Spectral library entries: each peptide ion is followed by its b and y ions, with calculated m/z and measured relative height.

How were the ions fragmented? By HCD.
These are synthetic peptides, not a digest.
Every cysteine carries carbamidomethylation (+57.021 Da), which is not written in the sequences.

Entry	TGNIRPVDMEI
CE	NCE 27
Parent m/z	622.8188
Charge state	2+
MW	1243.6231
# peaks
(132.102, 33) <y1>
(159.076, 8) <b2>
(261.145, 18) <y2>
(273.119, 14) <b3>
(386.203, 5) <b4>
(392.185, 5) <y3>
(427.230, 23) <b8++>
(492.750, 51) <b9++>
(542.305, 32) <b5>
(543.784, 6) <y9++>
(557.271, 44) <b10++>
(639.357, 2) <b6>
(703.333, 12) <y6>
(738.426, 26) <b7>
(853.453, 81) <b8>
(859.434, 15) <y7>
(972.518, 6) <y8>
(984.493, 100) <b9>
(1086.561, 7) <y9>
(1113.536, 77) <b10>
(1143.583, 2) <y10>
$$$$

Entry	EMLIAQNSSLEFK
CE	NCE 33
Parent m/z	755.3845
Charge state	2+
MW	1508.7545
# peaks
(147.113, 8) <y1>
(261.090, 90) <b2>
(294.181, 21) <y2>
(374.174, 48) <b3>
(423.224, 10) <y3>
(476.740, 1) <y8++>
(487.258, 5) <b4>
(512.259, 1) <y9++>
(536.308, 10) <y4>
(558.296, 1) <b5>
(623.340, 10) <y5>
(686.354, 1) <b6>
(710.372, 17) <y6>
(824.415, 29) <y7>
(952.473, 29) <y8>
(1023.511, 100) <y9>
(1136.595, 34) <y10>
(1249.679, 12) <y11>
(1380.719, 4) <y12>
$$$$

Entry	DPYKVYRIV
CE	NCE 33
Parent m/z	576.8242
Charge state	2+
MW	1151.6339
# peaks
(118.086, 1) <y1>
(213.087, 24) <b2>
(231.170, 2) <y2>
(376.150, 9) <b3>
(387.271, 7) <y3>
(461.743, 7) <b7++>
(470.784, 14) <y7++>
(518.285, 2) <b8++>
(519.311, 64) <y8++>
(550.335, 50) <y4>
(603.314, 4) <b5>
(649.403, 100) <y5>
(766.377, 1) <b6>
(777.498, 96) <y6>
(922.478, 1) <b7>
(940.561, 48) <y7>
(1037.614, 2) <y8>
$$$$

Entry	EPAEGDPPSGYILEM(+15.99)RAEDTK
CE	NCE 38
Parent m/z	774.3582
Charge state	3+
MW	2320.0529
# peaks
(147.113, 50) <y1>
(227.103, 13) <b2>
(248.160, 100) <y2>
(298.140, 13) <b3>
(363.187, 12) <y3>
(563.267, 8) <y5>
(719.368, 12) <y6>
(764.869, 11) <y13++>
(813.396, 29) <y14++>
(861.922, 84) <y15++>
(866.404, 11) <y7>
(995.446, 16) <y8>
(1100.453, 5) <b11>
(1108.530, 25) <y9>
(1221.614, 15) <y10>
(1528.731, 8) <y13>
(1625.784, 6) <y14>
$$$$

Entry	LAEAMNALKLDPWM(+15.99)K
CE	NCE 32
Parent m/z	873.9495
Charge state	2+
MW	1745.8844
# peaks
(147.113, 26) <y1>
(185.128, 31) <b2>
(294.148, 34) <y2>
(314.171, 29) <b3>
(385.208, 23) <b4>
(480.228, 6) <y3>
(577.280, 100) <y4>
(616.329, 6) <y10++>
(630.292, 14) <b6>
(692.307, 7) <y5>
(701.329, 17) <b7>
(717.368, 8) <y12++>
(805.391, 18) <y6>
(814.413, 8) <b8>
(933.486, 17) <y7>
(1046.570, 14) <y8>
(1117.607, 12) <y9>
(1170.619, 58) <b11>
(1231.650, 18) <y10>
(1362.691, 12) <y11>
$$$$

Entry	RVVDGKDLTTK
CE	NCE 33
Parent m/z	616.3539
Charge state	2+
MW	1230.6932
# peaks
(147.113, 34) <y1>
(248.160, 62) <y2>
(349.208, 27) <y3>
(355.245, 9) <b3>
(385.711, 22) <b7++>
(442.253, 10) <b8++>
(462.292, 28) <y4>
(470.272, 99) <b4>
(492.777, 16) <b9++>
(543.301, 10) <b10++>
(577.319, 14) <y5>
(655.389, 11) <b6>
(762.436, 35) <y7>
(770.416, 100) <b7>
(883.500, 28) <b8>
(984.547, 24) <b9>
(1085.595, 10) <b10>
$$$$